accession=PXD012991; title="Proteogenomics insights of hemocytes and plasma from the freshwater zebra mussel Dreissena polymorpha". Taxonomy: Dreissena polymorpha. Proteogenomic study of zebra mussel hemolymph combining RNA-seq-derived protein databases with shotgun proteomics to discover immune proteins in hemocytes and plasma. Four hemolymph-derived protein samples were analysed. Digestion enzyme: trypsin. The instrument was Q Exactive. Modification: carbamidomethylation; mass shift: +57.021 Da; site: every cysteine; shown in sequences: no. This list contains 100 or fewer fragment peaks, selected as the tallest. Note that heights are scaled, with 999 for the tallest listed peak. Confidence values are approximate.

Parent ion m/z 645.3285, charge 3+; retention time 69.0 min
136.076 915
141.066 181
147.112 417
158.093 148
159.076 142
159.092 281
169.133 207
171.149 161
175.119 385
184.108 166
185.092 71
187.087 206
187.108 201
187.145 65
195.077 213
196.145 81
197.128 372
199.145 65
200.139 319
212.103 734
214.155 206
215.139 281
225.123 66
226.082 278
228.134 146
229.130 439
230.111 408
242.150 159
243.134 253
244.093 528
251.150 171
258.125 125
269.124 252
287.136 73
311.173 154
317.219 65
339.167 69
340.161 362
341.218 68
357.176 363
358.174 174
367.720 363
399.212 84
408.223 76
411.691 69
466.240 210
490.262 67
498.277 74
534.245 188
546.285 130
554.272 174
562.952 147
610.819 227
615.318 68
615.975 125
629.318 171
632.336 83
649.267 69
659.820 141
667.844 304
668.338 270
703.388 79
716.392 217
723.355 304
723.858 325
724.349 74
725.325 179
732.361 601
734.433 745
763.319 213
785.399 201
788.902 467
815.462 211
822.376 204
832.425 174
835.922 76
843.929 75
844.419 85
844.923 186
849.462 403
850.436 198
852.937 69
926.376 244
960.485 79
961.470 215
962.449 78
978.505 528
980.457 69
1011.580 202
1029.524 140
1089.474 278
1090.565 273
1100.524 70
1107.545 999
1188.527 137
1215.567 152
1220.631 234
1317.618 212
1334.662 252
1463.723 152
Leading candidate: AGTQIENIEEDFRNGLK
Confidence in the match: 99%
Mods: none
Formula: C82H132N24O30
Theoretical neutral mass: 1932.9541 Da
Cleavages seen: 11 of 16
Protein: F-actin cross-linking protein (DPMN_090261, A0A9D4KXE1)
Position in protein: 47-63
Species: Dreissena polymorpha
Peak annotations: y9 1107.545, y6 734.433, b3-H2O 212.103, y12++ 732.361, internal EN 244.093, y8 978.505, y13++ 788.902, y1 147.112, b3 230.111, y7 849.462, internal IEN 357.176, y6++ 367.720, b4-H2O 340.161, y12-NH3++ 723.858, internal NI-CO 200.139, y11++ 667.844, y12-H2O++ 723.355, internal IE-CO 215.139, internal EN-H2O 226.082, internal IE 243.134, internal GTQ-H2O 269.124, y11 1334.662, y10 1220.631, y10++ 610.819, y8-NH3 961.470, internal QI-CO 214.155, internal GT-H2O 141.066, y7-NH3 832.425, y9++ 554.272, b4 358.174, internal QI 242.150, y12 1463.723, internal NI 228.134, internal GT 159.076, y14-NH3++ 844.419, y8-H2O 960.485, y14-H2O++ 843.929, internal GTQ 287.136, internal IEN-H2O 339.167, y14++ 852.937, internal IE-H2O 225.123, y3 317.219